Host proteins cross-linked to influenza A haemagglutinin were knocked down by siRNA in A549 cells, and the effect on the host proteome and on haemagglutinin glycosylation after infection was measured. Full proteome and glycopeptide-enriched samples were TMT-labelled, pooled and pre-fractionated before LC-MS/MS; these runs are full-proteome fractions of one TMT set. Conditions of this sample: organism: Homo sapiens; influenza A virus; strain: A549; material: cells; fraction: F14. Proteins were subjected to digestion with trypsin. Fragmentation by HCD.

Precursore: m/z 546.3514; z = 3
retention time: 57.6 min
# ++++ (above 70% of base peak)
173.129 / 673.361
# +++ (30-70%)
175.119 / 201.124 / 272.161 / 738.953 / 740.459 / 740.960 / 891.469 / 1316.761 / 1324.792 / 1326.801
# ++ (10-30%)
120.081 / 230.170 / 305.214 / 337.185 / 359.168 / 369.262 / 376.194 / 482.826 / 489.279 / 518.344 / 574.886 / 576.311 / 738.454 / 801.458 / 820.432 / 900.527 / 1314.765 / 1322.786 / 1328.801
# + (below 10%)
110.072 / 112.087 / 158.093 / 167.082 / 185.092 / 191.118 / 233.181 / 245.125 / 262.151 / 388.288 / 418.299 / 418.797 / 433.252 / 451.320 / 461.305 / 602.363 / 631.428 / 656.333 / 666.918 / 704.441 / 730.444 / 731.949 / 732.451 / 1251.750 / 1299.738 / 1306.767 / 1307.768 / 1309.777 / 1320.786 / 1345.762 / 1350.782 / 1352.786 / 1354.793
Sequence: [TMTpro]-K[TMTpro]VQALLNSR, probability 0.99
Modifications: a TMTpro tag on the N-terminus and a TMTpro tag on K1 | Elemental formula: C60[13C]14H131N17[15N]4O19 | Theoretical neutral mass: 1636.0281 Da | Backbone bonds with an ion: 8 of 8 | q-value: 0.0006
Assigned peaks: 175.119 = y1; 518.344 = b4²⁺; 900.527 = y8; 574.886 = b5²⁺; 376.194 = y3; 489.279 = y4; 305.214 = tag ion; 801.458 = y7; 482.826 = b3²⁺; 359.168 = y3-NH3; 369.262 = b1²⁺; 158.093 = y1-NH3; 112.087 = imm(R-NH3); 418.797 = b2²⁺; 602.363 = y5; 262.151 = y2; 245.125 = y2-NH3; 631.428 = b6²⁺